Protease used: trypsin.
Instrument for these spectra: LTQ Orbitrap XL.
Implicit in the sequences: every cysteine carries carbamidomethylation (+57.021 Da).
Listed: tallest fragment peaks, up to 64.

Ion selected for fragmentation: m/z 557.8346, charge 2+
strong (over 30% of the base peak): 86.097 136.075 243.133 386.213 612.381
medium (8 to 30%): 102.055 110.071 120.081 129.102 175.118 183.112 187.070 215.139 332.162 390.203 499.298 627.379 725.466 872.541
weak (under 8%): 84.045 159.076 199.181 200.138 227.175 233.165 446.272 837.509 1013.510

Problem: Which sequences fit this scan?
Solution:
  LEFLLLPGGR (almost certain)

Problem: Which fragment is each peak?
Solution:
immonium L/I: 86.097
b2: 243.133
y4: 386.213
y6: 612.381
a2: 215.139
immonium F: 120.081
y5: 499.298
y8: 872.541
b3: 390.203
y1: 175.118
y7: 725.466
immonium E: 102.055
immonium E-H2O: 84.045
int. LL-CO: 199.181
int. LL: 227.175

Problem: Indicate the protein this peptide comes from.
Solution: Uncharacterized protein (PP_5482, A0A140FW36), residues 206 to 215.

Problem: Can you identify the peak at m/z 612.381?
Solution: Peak at m/z 612.381, assigned y6: the last 6 residues (LLPGGR), charge 1+.

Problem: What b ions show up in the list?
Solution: b2 and b3.

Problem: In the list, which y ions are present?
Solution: y1, y4, y5, y6, y7 and y8.